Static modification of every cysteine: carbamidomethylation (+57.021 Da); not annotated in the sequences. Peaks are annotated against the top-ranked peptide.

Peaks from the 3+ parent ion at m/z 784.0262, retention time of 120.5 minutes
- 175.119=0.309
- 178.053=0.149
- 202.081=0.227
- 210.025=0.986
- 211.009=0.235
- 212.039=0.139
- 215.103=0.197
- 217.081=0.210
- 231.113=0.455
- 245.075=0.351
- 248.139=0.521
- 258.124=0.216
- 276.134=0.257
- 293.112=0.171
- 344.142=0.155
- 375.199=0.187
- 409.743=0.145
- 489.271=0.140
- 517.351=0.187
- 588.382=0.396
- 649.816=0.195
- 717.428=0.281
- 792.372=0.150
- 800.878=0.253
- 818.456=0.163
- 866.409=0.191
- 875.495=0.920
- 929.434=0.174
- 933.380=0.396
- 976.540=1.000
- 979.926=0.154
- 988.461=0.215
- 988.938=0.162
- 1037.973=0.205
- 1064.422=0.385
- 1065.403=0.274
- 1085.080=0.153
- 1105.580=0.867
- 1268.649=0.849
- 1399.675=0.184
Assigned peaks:
mz,ion
175.119,y1+ +R
517.351,y4+ +TLK
588.382,y5+ +A
717.428,y6+ +E
409.743,y7++ +T
875.495,y8+ +G
976.540,y9+ +T
1105.580,y10+ +E
1268.649,y11+ +Y
1399.675,y12+ +M
800.878,y14++ +SN
866.409,y15++ +M
1037.973,y18++ +VDE
276.134,b2+ +QF
375.199,b3+ +V
792.372,y14-NH3++
979.926,y17-NH3++
258.124,b2-H2O+
933.380,b8-H2O+
1064.422,b9-H2O+
1065.403,b9-NH3+
248.139,a2+
202.081,int SN
215.103,int VD
217.081,int DE-CO
245.075,int DE
293.112,int YE
344.142,int VDE
Top hit: QFVDEMSNMYETGTEATLKR
Est. probability: 0.99
Theoretical neutral mass: 2349.0617 Da | Error: -2.1 ppm | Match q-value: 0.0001

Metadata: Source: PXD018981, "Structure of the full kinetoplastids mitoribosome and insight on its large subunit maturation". The study's record names Leishmania tarentolae and Trypanosoma cruzi cruzi. The sample was digested using trypsin. The instrument in this experiment was Q Exactive.